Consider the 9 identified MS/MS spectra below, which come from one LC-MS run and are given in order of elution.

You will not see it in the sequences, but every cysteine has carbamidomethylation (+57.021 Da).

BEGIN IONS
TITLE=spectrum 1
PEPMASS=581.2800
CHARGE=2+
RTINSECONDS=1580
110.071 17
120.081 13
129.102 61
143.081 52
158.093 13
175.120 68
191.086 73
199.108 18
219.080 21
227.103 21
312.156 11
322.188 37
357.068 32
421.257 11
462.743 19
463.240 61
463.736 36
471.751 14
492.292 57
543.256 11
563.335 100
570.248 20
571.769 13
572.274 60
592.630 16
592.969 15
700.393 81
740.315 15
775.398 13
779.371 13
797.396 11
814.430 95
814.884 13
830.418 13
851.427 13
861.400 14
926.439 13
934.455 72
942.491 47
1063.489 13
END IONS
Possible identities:
1. SMQNHAAVFR picked at isotope +1, probability 0.85
2. another sequence or form, probability 0.15
Share of listed intensity explained: 64%; Taxon: Homo sapiens; Observed mass: 1160.545 Da (M+1 peak); Residues the ladder does not order: S1-M2
Fragment annotation: [(175.120, "y_1"), (322.188, "y_2"), (421.257, "y_3"), (492.292, "y_4"), (563.335, "y_5"), (700.393, "y_6"), (814.430, "y_7"), (942.491, "y_8"), (471.751, "y_8^2+"), (219.080, "b_2"), (740.315, "b_7"), (158.093, "y_1-NH3"), (463.240, "y_8-NH3^2+"), (191.086, "a_2"), (572.274, "precursor-NH3^2+"), (143.081, "int(AA)"), (110.071, "H immonium"), (120.081, "F immonium")]

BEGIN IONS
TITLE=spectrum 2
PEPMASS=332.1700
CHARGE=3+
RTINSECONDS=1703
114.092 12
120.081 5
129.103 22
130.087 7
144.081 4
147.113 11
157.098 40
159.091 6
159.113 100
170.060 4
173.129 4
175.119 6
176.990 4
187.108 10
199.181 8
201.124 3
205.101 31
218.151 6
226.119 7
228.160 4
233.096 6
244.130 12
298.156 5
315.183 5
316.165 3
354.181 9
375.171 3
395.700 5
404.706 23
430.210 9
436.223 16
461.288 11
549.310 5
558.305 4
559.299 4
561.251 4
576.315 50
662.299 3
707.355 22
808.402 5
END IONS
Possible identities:
1. SVTMDKWK, probability 0.90
Mass error: -7.2 ppm; Share of listed intensity explained: 74%; Taxon: Homo sapiens; Observed mass: 993.488 Da; Residues the ladder does not order: S1-V2, K6-W7
Fragment annotation: [(147.113, "y_1"), (461.288, "y_3"), (576.315, "y_4"), (707.355, "y_5"), (354.181, "y_5^2+"), (808.402, "y_6"), (404.706, "y_6^2+"), (187.108, "b_2"), (129.103, "y_1-H2O"), (130.087, "y_1-NH3"), (315.183, "y_2-H2O"), (316.165, "y_2-NH3"), (558.305, "y_4-H2O"), (395.700, "y_6-H2O^2+"), (159.113, "a_2"), (173.129, "int(VT-CO)"), (201.124, "int(VT)"), (205.101, "int(TM-CO)"), (233.096, "int(TM)"), (244.130, "int(DK)"), (375.171, "int(MDK)"), (430.210, "int(DKW)"), (561.251, "int(MDKW)"), (159.091, "W immonium")]

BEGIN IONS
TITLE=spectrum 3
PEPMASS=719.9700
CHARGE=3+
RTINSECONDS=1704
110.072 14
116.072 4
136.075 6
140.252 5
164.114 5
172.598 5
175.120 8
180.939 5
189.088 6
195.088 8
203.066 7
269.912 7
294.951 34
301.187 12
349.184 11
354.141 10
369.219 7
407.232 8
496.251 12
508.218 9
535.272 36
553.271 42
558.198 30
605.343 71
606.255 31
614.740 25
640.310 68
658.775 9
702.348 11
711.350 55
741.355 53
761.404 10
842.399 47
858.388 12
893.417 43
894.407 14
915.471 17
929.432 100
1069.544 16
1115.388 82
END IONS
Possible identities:
1. DSTSQHDDDNISTTSGFSSR picked at isotope +1, probability 0.90
Share of listed intensity explained: 53%; Taxon: Homo sapiens; Observed mass: 2156.888 Da (M+1 peak); Residues the ladder does not order: D1-S2, T3-N10
Fragment annotation: [(175.120, "y_1"), (349.184, "y_3"), (496.251, "y_4"), (553.271, "y_5"), (640.310, "y_6"), (741.355, "y_7"), (842.399, "y_8"), (929.432, "y_9"), (203.066, "b_2"), (1115.388, "b_10"), (558.198, "b_10^2+"), (614.740, "b_11^2+"), (189.088, "int(ST)"), (110.072, "H immonium")]

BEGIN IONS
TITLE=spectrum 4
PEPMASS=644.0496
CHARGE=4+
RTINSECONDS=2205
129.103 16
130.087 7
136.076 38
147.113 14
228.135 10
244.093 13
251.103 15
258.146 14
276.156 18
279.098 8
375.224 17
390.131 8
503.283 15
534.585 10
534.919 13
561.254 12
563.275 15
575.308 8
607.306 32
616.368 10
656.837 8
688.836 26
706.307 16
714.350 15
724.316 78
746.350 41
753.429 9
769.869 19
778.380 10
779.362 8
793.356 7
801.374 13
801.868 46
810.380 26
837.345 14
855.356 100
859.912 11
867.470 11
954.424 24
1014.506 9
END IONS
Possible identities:
1. KSEESYMVQDYAQM(+15.99)NHIQVEK, probability 0.99
Mass error: +4.6 ppm; Share of listed intensity explained: 92%; Taxon: Homo sapiens; Observed mass: 2572.169 Da; Residues the ladder does not order: K1-S5, A12-Q13
Fragment annotation: [(147.113, "y_1"), (276.156, "y_2"), (375.224, "y_3"), (503.283, "y_4"), (616.368, "y_5"), (753.429, "y_6"), (867.470, "y_7"), (1014.506, "y_8"), (607.306, "y_10^2+"), (688.836, "y_11^2+"), (746.350, "y_12^2+"), (810.380, "y_13^2+"), (859.912, "y_14^2+"), (561.254, "b_5"), (724.316, "b_6"), (855.356, "b_7"), (954.424, "b_8"), (129.103, "y_1-H2O"), (130.087, "y_1-NH3"), (258.146, "y_2-H2O"), (563.275, "y_9-NH3^2+"), (575.308, "y_10-CH4SO^2+"), (656.837, "y_11-CH4SO^2+"), (714.350, "y_12-CH4SO^2+"), (778.380, "y_13-CH4SO^2+"), (801.374, "y_13-H2O^2+"), (801.868, "y_13-NH3^2+"), (706.307, "b_6-H2O"), (837.345, "b_7-H2O"), (228.135, "int(VQ)"), (244.093, "int(QD)"), (251.103, "int(SY)"), (279.098, "int(DY)"), (136.076, "Y immonium")]

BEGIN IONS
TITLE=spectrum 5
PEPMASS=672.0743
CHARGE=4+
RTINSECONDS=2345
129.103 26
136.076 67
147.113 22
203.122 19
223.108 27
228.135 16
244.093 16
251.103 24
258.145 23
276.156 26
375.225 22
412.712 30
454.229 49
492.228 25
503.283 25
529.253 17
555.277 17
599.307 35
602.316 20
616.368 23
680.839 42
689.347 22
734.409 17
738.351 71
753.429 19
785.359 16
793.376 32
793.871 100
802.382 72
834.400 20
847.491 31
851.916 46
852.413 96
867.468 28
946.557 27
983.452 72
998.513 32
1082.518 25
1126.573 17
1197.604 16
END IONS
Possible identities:
1. KKSEESYMVQDYAQMNHIQVEK, probability 0.99
Mass error: +4.0 ppm; Share of listed intensity explained: 88%; Taxon: Homo sapiens; Observed mass: 2684.268 Da; Residues the ladder does not order: S3-E5
Fragment annotation: [(147.113, "y_1"), (276.156, "y_2"), (375.225, "y_3"), (503.283, "y_4"), (616.368, "y_5"), (753.429, "y_6"), (867.468, "y_7"), (998.513, "y_8"), (1126.573, "y_9"), (1197.604, "y_10"), (599.307, "y_10^2+"), (680.839, "y_11^2+"), (454.229, "y_11^3+"), (738.351, "y_12^2+"), (802.382, "y_13^2+"), (851.916, "y_14^2+"), (129.103, "b_2^2+"), (602.316, "b_5"), (689.347, "b_6"), (852.413, "b_7"), (983.452, "b_8"), (492.228, "b_8^2+"), (1082.518, "b_9"), (258.145, "y_2-H2O"), (555.277, "y_9-NH3^2+"), (793.376, "y_13-H2O^2+"), (793.871, "y_13-NH3^2+"), (228.135, "b_4-H2O^2+"), (834.400, "b_7-H2O"), (223.108, "int(SY-CO)"), (244.093, "int(QD)"), (251.103, "int(SY)"), (136.076, "Y immonium")]

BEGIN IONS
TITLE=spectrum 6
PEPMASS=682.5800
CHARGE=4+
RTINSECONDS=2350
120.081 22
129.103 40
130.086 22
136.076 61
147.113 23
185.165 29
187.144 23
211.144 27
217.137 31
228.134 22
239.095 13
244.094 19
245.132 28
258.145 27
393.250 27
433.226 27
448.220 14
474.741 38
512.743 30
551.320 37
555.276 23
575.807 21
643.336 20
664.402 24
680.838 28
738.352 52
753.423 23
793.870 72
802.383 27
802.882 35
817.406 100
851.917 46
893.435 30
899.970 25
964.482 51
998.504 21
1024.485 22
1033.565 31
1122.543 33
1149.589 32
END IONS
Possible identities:
1. (+42.01)-KKSEESYMVQDYAQMNHIQVEK, probability 0.85
2. another sequence or form, probability 0.15
Mass error: +8.4 ppm; Share of listed intensity explained: 39%; Taxon: Homo sapiens; Observed mass: 2726.291 Da; Residues the ladder does not order: K1-E4, E5-M8, Y12-Q14, M15-N16, H17-E21
Fragment annotation: [(147.113, "y_1"), (753.423, "y_6"), (998.504, "y_8"), (680.838, "y_11^2+"), (738.352, "y_12^2+"), (802.383, "y_13^2+"), (851.917, "y_14^2+"), (258.145, "b_4^2+"), (129.103, "y_1-H2O"), (130.086, "y_1-NH3"), (555.276, "y_9-NH3^2+"), (793.870, "y_13-NH3^2+"), (136.076, "Y immonium"), (802.882, "y_13^2+ isotope")]

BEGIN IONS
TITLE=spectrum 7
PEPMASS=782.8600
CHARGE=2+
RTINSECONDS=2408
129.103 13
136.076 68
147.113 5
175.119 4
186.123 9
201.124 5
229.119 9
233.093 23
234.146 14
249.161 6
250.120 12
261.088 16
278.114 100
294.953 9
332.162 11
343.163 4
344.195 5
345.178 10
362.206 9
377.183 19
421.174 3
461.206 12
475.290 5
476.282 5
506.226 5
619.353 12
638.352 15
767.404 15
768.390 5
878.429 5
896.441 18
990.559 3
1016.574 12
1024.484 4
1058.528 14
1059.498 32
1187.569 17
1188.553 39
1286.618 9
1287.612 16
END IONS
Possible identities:
1. YNVEYQ(+0.98)EYLQSK, probability 0.90
Mass error: -2.5 ppm; Share of listed intensity explained: 74%; Taxon: Homo sapiens; Observed mass: 1563.705 Da; Residues the ladder does not order: Y1-N2
Fragment annotation: [(147.113, "y_1"), (234.146, "y_2"), (362.206, "y_3"), (475.290, "y_4"), (638.352, "y_5"), (767.404, "y_6"), (896.441, "y_7"), (1059.498, "y_8"), (1188.553, "y_9"), (1287.612, "y_10"), (278.114, "b_2"), (377.183, "b_3"), (506.226, "b_4"), (129.103, "y_1-H2O"), (344.195, "y_3-H2O"), (345.178, "y_3-NH3"), (878.429, "y_7-H2O"), (261.088, "b_2-NH3"), (250.120, "a_2"), (201.124, "int(VE-CO)"), (229.119, "int(VE)"), (343.163, "int(NVE)"), (136.076, "Y immonium")]

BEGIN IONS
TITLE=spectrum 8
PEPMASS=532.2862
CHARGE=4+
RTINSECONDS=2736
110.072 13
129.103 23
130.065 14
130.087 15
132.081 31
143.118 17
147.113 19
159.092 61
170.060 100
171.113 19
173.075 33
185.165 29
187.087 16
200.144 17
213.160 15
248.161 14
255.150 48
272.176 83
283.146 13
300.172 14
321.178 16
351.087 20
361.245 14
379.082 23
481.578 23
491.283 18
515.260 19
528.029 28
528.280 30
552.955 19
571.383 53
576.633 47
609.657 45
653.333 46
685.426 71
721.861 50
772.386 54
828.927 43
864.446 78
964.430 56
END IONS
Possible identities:
1. WIVALTHSERQWQGLSSK, probability 0.99
Mass error: +4.1 ppm; Share of listed intensity explained: 61%; Taxon: Homo sapiens; Observed mass: 2125.116 Da; Residues the ladder does not order: W1-I2, S8-Q13, G14-L15
Fragment annotation: [(147.113, "y_1"), (321.178, "y_3"), (491.283, "y_5"), (653.333, "y_11^2+"), (721.861, "y_12^2+"), (481.578, "y_12^3+"), (772.386, "y_13^2+"), (515.260, "y_13^3+"), (828.927, "y_14^2+"), (552.955, "y_14^3+"), (864.446, "y_15^2+"), (576.633, "y_15^3+"), (609.657, "y_16^3+"), (300.172, "b_2"), (129.103, "y_1-H2O"), (130.087, "y_1-NH3"), (272.176, "a_2"), (528.029, "precursor-NH3^4+"), (143.118, "int(VA-CO)"), (171.113, "int(VA)"), (185.165, "int(IV-CO)"), (213.160, "int(IV)"), (110.072, "H immonium"), (159.092, "W immonium"), (528.280, "precursor-NH3^4+ isotope")]

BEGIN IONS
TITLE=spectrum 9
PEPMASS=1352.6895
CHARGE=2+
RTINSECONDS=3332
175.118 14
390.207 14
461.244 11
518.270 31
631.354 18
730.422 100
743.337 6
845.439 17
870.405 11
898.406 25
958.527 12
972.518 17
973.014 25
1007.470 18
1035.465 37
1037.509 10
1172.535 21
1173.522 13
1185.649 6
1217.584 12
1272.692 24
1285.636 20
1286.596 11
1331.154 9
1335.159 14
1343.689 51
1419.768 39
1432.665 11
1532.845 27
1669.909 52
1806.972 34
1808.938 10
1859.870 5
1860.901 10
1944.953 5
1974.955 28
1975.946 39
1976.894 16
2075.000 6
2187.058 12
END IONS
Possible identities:
1. ATVTQMEHHHLFSNILDVLGASQR, probability 0.99
Mass error: +3.4 ppm; Share of listed intensity explained: 85%; Taxon: Homo sapiens; Observed mass: 2703.364 Da; Residues the ladder does not order: A1-E7, N14-I15, S22-Q23
Fragment annotation: [(175.118, "y_1"), (390.207, "y_3"), (461.244, "y_4"), (518.270, "y_5"), (631.354, "y_6"), (730.422, "y_7"), (845.439, "y_8"), (958.527, "y_9"), (1185.649, "y_11"), (1272.692, "y_12"), (1419.768, "y_13"), (1532.845, "y_14"), (1669.909, "y_15"), (1806.972, "y_16"), (972.518, "y_17^2+"), (898.406, "b_8"), (1035.465, "b_9"), (1172.535, "b_10"), (1285.636, "b_11"), (1432.665, "b_12"), (1974.955, "b_17"), (1037.509, "b_18^2+"), (2187.058, "b_19"), (743.337, "b_7-H2O"), (1007.470, "a_9"), (1343.689, "precursor-H2O^2+"), (973.014, "y_17^2+ isotope"), (1975.946, "b_17 isotope")]

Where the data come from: The sample was sourced from Homo sapiens. Cleaved with trypsin. The spectra were recorded with HCD fragmentation.